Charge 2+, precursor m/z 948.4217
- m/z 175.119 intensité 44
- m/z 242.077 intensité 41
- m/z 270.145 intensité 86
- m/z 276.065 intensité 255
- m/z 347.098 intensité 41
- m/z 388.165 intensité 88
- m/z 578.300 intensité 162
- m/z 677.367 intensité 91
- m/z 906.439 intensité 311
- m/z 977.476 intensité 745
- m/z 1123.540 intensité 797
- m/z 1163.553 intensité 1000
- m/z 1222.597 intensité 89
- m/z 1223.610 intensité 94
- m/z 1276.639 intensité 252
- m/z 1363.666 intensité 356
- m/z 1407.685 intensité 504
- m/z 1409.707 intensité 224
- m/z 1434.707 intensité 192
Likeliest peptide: DC(cam)GEASLWANDVFANAR
ID confidence: 70%
Other possibilities: DC(cam)GEASIWANDVFANAR (confidence 30%)
The sequence fits with Ile and with Leu.
Observed mass: 1894.829 Da
Assigned peaks (best match): 1163.553: y10, 977.476: y9, 1363.666: y12, 906.439: y8, 276.065: b2, 1276.639: y11, 1434.707: y13, 578.300: y5, 677.367: y6, 175.119: y1, 347.098: int. C(cam)GE

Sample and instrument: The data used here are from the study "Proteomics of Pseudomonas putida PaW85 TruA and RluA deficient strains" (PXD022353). Sampled organism(s): Pseudomonas putida KT2440. Digestion enzyme: trypsin. Acquisition was done on LTQ Orbitrap XL.